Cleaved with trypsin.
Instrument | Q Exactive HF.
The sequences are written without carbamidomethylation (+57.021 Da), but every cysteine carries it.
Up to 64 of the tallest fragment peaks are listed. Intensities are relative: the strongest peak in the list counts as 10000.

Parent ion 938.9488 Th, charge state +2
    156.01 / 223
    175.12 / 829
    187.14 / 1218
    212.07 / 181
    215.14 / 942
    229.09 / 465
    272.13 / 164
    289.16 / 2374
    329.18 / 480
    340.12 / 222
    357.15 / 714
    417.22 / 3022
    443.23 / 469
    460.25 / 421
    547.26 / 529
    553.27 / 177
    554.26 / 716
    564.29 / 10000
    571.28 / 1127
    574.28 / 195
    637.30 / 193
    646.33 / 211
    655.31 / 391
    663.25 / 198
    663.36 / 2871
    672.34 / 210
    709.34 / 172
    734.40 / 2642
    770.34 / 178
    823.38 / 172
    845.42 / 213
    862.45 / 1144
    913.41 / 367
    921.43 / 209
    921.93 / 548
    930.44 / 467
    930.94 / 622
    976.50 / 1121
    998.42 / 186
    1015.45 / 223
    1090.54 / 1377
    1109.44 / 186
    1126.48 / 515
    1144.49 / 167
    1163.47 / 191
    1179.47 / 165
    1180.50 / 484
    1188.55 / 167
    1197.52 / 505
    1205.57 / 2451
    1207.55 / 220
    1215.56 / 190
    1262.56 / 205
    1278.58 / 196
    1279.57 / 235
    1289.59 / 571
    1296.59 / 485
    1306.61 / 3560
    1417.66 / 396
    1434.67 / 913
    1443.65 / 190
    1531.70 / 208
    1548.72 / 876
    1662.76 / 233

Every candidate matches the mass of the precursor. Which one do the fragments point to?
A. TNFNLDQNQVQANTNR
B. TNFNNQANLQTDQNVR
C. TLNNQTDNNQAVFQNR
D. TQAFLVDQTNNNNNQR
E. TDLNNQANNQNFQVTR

Answer: C
Number of matched b and y ions: 2 for A, 1 for B, 20 for C, 2 for D and 1 for E.

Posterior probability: 99%
Ions assigned: {"175.12": "y1", "187.14": "a2", "215.14": "b2", "229.09": "internal NN", "272.13": "y2-NH3", "289.16": "y2", "329.18": "b3", "357.15": "internal NNQ", "417.22": "y3", "443.23": "b4", "547.26": "y4-NH3", "553.27": "b5-H2O", "554.26": "b5-NH3", "564.29": "y4", "571.28": "b5", "646.33": "y5-NH3", "655.31": "b6-NH3", "663.36": "y5", "672.34": "b6", "734.40": "y6", "845.42": "y7-NH3", "862.45": "y7", "930.44": "p-NH3++", "930.94": "p-NH3++ M+1", "976.50": "y8", "998.42": "b9-NH3", "1015.45": "b9", "1090.54": "y9", "1126.48": "b10-NH3", "1188.55": "y10-NH3", "1197.52": "b11-NH3", "1205.57": "y10", "1289.59": "y11-NH3", "1296.59": "b12-NH3", "1306.61": "y11", "1434.67": "y12", "1443.65": "b13-NH3", "1531.70": "y13-NH3", "1548.72": "y13", "1662.76": "y14"}